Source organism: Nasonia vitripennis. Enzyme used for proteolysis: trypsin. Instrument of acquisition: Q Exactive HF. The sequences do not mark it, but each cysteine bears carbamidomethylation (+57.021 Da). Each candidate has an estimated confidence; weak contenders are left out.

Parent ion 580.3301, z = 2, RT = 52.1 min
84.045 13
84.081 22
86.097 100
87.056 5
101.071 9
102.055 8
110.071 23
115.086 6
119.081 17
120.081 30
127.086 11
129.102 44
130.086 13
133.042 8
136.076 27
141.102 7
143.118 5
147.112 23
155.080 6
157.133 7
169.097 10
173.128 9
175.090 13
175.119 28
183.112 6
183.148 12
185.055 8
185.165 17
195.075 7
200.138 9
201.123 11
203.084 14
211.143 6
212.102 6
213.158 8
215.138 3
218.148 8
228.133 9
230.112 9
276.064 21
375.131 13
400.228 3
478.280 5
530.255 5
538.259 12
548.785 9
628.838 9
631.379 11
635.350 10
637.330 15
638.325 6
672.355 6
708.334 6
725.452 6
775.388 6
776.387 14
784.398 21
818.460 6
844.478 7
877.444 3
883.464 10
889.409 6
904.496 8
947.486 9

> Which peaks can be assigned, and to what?
| m/z | ion |
|---|---|
| 147.112 | y1 +K |
| 218.148 | y2 +A |
| 631.379 | y6 |
| 844.478 | y8 +NV |
| 203.084 | b2 +AM |
| 129.102 | y1-H2O |
| 130.086 | y1-NH3 |
| 200.138 | y2-H2O |
| 201.123 | y2-NH3 |
| 175.090 | a2 |
| 84.045 | Q-NH3 immonium |
| 84.081 | K-NH3 immonium |
| 86.097 | L/I immonium |
| 87.056 | N immonium |
| 101.071 | Q immonium |

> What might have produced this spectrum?
AMLNVSQVVAK (prob. 99%)
Probable second peptide in the scan: CDVFVAYER [z=2] - y1 175.119, b2 276.064, b3 375.131, y4 538.259, y5 637.330, y6 784.398, y7 883.464